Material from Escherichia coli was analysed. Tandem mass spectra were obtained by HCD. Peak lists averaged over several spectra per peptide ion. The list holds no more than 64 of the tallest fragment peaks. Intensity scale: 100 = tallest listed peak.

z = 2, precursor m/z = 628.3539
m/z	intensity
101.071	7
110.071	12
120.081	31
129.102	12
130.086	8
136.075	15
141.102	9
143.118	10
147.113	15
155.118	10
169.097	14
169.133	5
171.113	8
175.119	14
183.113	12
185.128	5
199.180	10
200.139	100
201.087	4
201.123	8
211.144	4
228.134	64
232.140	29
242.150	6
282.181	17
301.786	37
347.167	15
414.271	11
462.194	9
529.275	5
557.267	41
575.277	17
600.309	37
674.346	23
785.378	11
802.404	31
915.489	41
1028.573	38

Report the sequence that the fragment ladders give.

Precursor neutral mass is 1254.693 Da (m/z 628.3539, charge state 2+).

Stepping through the y ions from the C-terminus, beginning from water plus a proton (19.018):
y1 175.119: +156.101 = R
y2 232.140: +57.021 = G
y3 347.167: +115.027 = D
y4 462.194: +115.027 = D
y5 575.277: +113.083 = L/I
y6 674.346: +99.069 = V
y7 802.404: +128.058 = Q
y8 915.489: +113.085 = L/I
y9 1028.573: +113.084 = L/I
How far from the last y ion to MH+? 227.13 = a gap that fits A + R, or L/I + N, or Q + V (order open)

What the steps support is [227.13]LLQVLDDGR; they leave the rest open. L stands for leucine or isoleucine, which have the same mass.

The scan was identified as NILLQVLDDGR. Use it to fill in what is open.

Gap 227.13 -> NI (227.127)
Calculated mass 1254.693 Da; observed 1254.693 Da.

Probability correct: 99%
Fragment ions: Q immonium (101.071), y1 (175.119), a2 (200.139), b2 (228.134), y2 (232.140), internal LQ (242.150), y3 (347.167), y4 (462.194), y5-H2O (557.267), y5 (575.277), y6 (674.346), y7-NH3 (785.378), y7 (802.404), y8 (915.489), y9 (1028.573)